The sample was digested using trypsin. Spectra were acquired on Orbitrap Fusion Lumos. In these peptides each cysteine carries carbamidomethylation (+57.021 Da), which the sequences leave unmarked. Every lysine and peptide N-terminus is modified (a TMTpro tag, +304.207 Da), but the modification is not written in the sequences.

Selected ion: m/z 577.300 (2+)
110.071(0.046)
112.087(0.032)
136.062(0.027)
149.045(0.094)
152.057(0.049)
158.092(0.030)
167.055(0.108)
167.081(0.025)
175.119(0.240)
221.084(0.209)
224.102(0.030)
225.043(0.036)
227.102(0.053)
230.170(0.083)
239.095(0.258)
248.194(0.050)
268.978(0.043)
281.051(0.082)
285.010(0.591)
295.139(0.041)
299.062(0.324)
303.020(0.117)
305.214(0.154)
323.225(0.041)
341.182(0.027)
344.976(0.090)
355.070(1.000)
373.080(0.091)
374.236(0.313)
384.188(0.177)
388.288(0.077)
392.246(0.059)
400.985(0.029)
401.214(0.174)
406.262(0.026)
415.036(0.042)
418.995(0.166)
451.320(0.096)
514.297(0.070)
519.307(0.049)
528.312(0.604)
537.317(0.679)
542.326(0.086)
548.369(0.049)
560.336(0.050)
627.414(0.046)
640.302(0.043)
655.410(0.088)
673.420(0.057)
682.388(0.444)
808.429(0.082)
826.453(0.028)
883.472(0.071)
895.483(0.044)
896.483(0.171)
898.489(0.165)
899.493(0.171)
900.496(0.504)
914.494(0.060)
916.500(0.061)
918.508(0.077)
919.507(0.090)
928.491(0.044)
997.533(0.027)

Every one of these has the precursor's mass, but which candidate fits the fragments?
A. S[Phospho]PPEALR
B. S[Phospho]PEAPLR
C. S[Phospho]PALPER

S[Phospho]PALPER (C).

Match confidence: 98%
Peak annotations: 528.31 [parent-H3PO4++] | 682.39 [y_6+] | 175.12 [y_1+] | 384.19 [y_3-NH3+] | 401.21 [y_3+] | 305.21 [tag ion] | 655.41 [b_4-H3PO4+] | 542.33 [b_3-H3PO4+] | 514.30 [y_4+] | 640.30 [b_3+] | 112.09 [imm R-NH3] | 158.09 [y_1-NH3+]